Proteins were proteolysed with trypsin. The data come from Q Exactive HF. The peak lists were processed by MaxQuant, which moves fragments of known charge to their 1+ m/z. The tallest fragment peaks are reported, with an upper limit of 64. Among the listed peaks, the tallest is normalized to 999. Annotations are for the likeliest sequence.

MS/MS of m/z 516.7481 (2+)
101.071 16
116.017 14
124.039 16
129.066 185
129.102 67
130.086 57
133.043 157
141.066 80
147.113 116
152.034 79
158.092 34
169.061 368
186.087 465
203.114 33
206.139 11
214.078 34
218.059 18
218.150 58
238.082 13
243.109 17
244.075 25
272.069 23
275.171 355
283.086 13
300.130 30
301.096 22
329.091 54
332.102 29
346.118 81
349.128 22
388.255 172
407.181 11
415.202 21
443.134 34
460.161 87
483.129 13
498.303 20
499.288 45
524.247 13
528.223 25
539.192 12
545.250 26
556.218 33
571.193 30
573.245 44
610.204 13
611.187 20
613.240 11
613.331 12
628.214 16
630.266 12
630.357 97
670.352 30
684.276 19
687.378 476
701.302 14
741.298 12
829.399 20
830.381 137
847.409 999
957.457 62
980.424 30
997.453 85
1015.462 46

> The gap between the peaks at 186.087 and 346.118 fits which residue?
Spacing 160.031 -> cysteine (C) with carbamidomethylation, residue mass 160.031.

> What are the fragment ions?
147.113	y1 +K
218.150	y2 +A
275.171	y3 +G
388.255	y4 +I
630.357	y6 +NQ
687.378	y7 +G
847.409	y8 +C(+57.02)
186.087	b2 +GQ
346.118	b3 +C(+57.02)
129.102	y1-H2O
130.086	y1-NH3
499.288	y5-NH3
613.331	y6-NH3
670.352	y7-NH3
830.381	y8-NH3
169.061	b2-NH3
329.091	b3-NH3
628.214	b6-NH3
741.298	b7-NH3
158.092	a2
129.066	internal GA
218.059	internal C(+57.02)G
243.109	internal NQ
300.130	internal GNQ
332.102	internal C(+57.02)GN
460.161	internal QC(+57.02)GN
101.071	imm(Q)
133.043	imm(C(cam))

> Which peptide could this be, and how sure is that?
GQC(+57.02)GNQIGAK
Match probability: 99%

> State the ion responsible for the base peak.
That's y8 at m/z 847.409, in other words the last 8 residues (CGNQIGAK), charge 1+.

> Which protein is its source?
Tubulin beta-3 chain (TUBB3, Q13509), residues 10 to 19 (other genes whose proteins hold it: 8).